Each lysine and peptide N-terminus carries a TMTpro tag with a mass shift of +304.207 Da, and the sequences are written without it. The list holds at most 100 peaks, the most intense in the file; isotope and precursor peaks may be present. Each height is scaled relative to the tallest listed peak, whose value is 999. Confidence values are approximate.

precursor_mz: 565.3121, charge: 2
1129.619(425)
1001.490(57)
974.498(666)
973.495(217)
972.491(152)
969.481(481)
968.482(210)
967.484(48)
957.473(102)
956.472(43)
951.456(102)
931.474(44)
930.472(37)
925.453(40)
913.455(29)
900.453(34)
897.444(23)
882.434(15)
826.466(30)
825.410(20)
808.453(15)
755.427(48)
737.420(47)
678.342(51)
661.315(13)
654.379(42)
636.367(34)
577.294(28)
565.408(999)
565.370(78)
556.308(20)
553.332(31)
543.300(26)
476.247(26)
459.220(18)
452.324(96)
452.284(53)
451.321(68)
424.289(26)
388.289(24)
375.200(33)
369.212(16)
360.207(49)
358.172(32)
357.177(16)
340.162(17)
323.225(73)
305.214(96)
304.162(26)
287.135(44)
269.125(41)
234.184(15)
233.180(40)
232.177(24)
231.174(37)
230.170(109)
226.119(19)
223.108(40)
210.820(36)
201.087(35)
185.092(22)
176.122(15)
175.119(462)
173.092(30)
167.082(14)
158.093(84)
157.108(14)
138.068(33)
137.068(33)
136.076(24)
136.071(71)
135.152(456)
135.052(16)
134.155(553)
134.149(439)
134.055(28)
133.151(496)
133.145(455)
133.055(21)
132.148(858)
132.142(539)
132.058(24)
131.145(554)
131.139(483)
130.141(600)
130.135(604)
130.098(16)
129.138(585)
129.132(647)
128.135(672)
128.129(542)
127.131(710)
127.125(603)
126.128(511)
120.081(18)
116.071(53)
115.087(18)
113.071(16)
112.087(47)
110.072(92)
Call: FTTTAER, 99%
Modified residues: only the fixed ones
Chemical formula: C43[13C]7H81N11[15N]2O16
Share of listed intensity explained: 72%
Backbone bonds with an ion: 6 of 6
Termini: one end was not made by the enzyme
Peak identities: reporter (132.15) | reporter (127.13) | reporter (128.14) | reporter (129.13) | reporter (130.14) | reporter (127.13) | reporter (130.14) | reporter (129.14) | reporter (131.15) | reporter (134.16) | reporter (128.13) | reporter (132.14) | reporter (126.13) | reporter (133.15) | reporter (131.14) | y_1 (175.12) | reporter (135.15) | reporter (133.15) | reporter (134.15) | prec (1129.62) | whole tag (305.21) | y_1-NH3 (158.09) | b_1 (452.28) | y_6 (678.34) | b_4 (755.43) | b_4-H2O (737.42) | immonium R-NH3 (112.09) | y_2-NH3 (287.14) | b_3 (654.38) | b_3-H2O (636.37) | y_3 (375.20) | y_3-NH3 (358.17) | b_2 (553.33) | b_5 (826.47) | y_5 (577.29) | y_2 (304.16) | y_4 (476.25) | a_1 (424.29) | prec-H2O²⁺ (556.31) | immonium F (120.08) | y_4-NH3 (459.22) | b_5-H2O (808.45) | y_1 13C (176.12) | y_1-H2O (157.11) | y_6-NH3 (661.32)

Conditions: Derived from Homo sapiens. Enzymatic digestion was performed using trypsin. Measured on Q Exactive HF-X. Fragments with a clear isotope pattern were recalculated as singly charged ions.